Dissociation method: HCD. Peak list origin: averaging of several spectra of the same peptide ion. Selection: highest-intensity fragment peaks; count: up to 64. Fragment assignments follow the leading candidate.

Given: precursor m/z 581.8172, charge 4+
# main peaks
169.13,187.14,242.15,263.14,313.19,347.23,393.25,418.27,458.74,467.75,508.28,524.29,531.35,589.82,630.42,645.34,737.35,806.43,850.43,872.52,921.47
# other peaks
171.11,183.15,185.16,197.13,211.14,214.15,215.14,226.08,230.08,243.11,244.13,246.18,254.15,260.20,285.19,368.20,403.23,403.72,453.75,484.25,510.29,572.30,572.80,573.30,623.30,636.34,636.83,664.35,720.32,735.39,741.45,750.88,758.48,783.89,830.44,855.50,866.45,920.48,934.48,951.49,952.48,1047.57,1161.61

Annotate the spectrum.
internal QL-CO (214.15), internal QL (242.15), internal NQ (243.11), y2 (260.20), internal AQL (313.19), y3 (347.23), b7^2 (368.20), b8^2 (403.72), y4 (418.27), b9-H2O^2 (458.74), b9^2 (467.75), internal QLNQ (484.25), b10^2 (524.29), y5 (531.35), b11-H2O^2 (572.30), b11-NH3^2 (572.80), b11-NH3^2 isotope (573.30), y6 (630.42), b17^3 (636.34), b12-NH3^2 (636.83), b12^2 (645.34), b6 (664.35), b7 (735.39), y7-NH3 (741.45), y7 (758.48), b14^2 (783.89), b8 (806.43), y8-NH3 (855.50), y8 (872.52), b10 (1047.57), b11 (1161.61)

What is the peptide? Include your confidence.
EALRGHAAQLNQYNQVLASLK
Posterior probability: 99%
Also possible: none

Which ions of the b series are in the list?
b6, b7, b8, b9, b10, b11, b12, b14 and b17.

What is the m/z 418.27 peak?
m/z: 418.27 | Ion: y4 | Description: the last 4 residues (ASLK), charge 1+

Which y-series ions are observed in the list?
y2, y3, y4, y5, y6, y7 and y8.